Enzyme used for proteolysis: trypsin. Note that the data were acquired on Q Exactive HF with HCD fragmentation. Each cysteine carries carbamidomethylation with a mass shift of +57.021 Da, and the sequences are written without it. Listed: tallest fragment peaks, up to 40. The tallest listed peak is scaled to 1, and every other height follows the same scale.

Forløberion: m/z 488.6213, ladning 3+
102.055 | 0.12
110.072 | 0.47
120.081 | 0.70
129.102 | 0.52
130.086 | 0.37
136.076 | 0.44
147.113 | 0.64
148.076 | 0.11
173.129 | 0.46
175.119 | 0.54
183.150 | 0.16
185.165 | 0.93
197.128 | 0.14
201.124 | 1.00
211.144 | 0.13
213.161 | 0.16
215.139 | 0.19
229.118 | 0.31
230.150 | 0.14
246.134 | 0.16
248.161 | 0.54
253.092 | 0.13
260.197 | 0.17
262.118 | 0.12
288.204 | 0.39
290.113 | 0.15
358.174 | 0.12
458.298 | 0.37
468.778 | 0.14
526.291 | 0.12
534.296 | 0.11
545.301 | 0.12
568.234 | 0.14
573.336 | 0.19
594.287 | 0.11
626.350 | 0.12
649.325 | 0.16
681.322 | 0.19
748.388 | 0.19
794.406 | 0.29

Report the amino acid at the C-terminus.
K (lysine).

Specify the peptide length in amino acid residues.
Residue count: 13.

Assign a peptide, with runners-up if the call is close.
VISIDHDLLPITK
Probability: 99%

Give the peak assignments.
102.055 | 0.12 unassigned
110.072 | 0.47 Imm-H
120.081 | 0.70 unassigned
129.102 | 0.52 y1-H2O
130.086 | 0.37 y1-NH3
136.076 | 0.44 unassigned
147.113 | 0.64 y1
148.076 | 0.11 unassigned
173.129 | 0.46 unassigned
175.119 | 0.54 unassigned
183.150 | 0.16 unassigned
185.165 | 0.93 a2
197.128 | 0.14 unassigned
201.124 | 1.00 unassigned
211.144 | 0.13 unassigned
213.161 | 0.16 b2
215.139 | 0.19 unassigned
229.118 | 0.31 unassigned
230.150 | 0.14 y2-H2O
246.134 | 0.16 unassigned
248.161 | 0.54 y2
253.092 | 0.13 unassigned
260.197 | 0.17 unassigned
262.118 | 0.12 unassigned
288.204 | 0.39 unassigned
290.113 | 0.15 unassigned
358.174 | 0.12 unassigned
458.298 | 0.37 y4
468.778 | 0.14 y8++
526.291 | 0.12 y9++
534.296 | 0.11 unassigned
545.301 | 0.12 unassigned
568.234 | 0.14 unassigned
573.336 | 0.19 unassigned
594.287 | 0.11 unassigned
626.350 | 0.12 y11++
649.325 | 0.16 unassigned
681.322 | 0.19 unassigned
748.388 | 0.19 unassigned
794.406 | 0.29 unassigned

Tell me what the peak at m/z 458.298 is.
At m/z 458.298 the ion is y4, which denotes the last 4 residues (PITK), charge 1+.

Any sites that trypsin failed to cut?
There are none.

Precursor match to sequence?
That is an error of +1.7 ppm, since the calculated m/z is 488.6205.

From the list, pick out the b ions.
b2.